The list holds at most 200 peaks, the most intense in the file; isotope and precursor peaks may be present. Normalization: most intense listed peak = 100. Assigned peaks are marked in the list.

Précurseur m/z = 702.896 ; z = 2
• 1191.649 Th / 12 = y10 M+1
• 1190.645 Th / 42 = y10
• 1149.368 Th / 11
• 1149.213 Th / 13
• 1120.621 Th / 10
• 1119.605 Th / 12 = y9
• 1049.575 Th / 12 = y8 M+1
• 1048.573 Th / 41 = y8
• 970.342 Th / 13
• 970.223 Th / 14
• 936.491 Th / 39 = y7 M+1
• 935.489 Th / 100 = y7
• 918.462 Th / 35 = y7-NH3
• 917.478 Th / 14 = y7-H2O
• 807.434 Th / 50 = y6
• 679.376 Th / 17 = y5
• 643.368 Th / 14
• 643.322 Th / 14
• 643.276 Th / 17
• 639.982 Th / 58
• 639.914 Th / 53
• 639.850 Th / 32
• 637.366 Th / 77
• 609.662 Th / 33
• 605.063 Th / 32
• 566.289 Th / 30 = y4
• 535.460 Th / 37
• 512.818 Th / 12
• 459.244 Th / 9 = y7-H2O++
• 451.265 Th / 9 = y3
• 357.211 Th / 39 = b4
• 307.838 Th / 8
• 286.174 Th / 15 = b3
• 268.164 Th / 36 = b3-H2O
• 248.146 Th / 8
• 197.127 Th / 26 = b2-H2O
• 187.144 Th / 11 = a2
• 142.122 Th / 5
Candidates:
1) LTAAIQQLDLYR [high, 99%]
Modifications: none | Chemical formula: C63H105N17O19 | Monoisotopic mass: 1403.7773 Da | Cleavages seen: 8 of 11 | Taxon: Spironucleus salmonicida

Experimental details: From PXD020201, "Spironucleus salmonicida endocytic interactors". The sample originates from Spironucleus salmonicida. Experimental condition: extract: native anti-HA co-immunoprecipitation eluate. Digestion protease: trypsin. These spectra were measured on Orbitrap Fusion Lumos.